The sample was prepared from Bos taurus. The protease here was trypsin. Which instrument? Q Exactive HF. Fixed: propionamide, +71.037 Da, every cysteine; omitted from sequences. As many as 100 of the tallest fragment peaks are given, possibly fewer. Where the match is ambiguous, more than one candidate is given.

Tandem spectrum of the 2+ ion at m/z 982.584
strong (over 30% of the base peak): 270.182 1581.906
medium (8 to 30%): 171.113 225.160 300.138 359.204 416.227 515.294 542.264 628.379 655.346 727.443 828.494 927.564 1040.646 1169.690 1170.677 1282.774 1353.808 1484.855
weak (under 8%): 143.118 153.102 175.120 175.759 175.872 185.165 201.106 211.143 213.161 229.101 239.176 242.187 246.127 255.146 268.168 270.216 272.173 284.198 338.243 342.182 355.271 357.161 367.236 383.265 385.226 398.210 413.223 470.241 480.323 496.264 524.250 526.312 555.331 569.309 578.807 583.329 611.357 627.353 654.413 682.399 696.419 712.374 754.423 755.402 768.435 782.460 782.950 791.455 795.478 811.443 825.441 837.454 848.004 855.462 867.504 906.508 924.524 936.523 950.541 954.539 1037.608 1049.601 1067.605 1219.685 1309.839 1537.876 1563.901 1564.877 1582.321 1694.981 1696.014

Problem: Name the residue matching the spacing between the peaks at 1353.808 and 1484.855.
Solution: Observed 131.047, residue mass 131.040, matched to methionine (M).

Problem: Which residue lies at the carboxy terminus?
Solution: It is arginine (R).

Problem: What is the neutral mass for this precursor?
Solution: Subtract 1.00728 from the m/z and multiply the result by 2: 1963.153 Da.

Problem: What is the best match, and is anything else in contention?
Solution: GLVLPMALELVTVLVGSPR (very high)

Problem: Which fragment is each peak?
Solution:
a(2)+	143.118
b(2)-H2O+	153.102
b(2)+	171.113
y(1)+	175.120
internal-LV-CO	185.165
internal-PM-CO	201.106
internal-LP	211.143
internal-LV	213.161
internal-PM	229.101
a(3)+	242.187
y(2)-NH3+	255.146
b(3)+	270.182
y(2)+	272.173
internal-PMA	300.138
internal-LPM	342.182
a(4)+	355.271
y(3)+	359.204
b(4)+	383.265
internal-LPMA	413.223
y(4)+	416.227
b(5)+	480.323
y(5)+	515.294
internal-PMALE	542.264
b(6)+	611.357
y(6)+	628.379
internal-PMALEL	655.346
b(7)+	682.399
y(7)+	727.443
y(15)-NH3++	782.950
y(15)++	791.455
b(8)+	795.478
y(8)+	828.494
y(16)++	848.004
b(9)-H2O+	906.508
b(9)+	924.524
y(9)+	927.564
b(10)+	1037.608
y(10)+	1040.646
y(11)+	1169.690
y(12)+	1282.774
y(13)+	1353.808
y(14)+	1484.855
y(15)-H2O+	1563.901
y(15)-NH3+	1564.877
y(15)+	1581.906
y(16)+	1694.981

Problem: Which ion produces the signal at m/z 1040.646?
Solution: The signal at m/z 1040.646 corresponds to y(10)+, namely the last 10 residues (LVTVLVGSPR), charge 1+.

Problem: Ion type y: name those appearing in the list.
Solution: y1, y2, y3, y4, y5, y6, y7, y8, y9, y10, y11, y12, y13, y14, y15 and y16.

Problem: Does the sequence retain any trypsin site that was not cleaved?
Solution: Zero missed sites.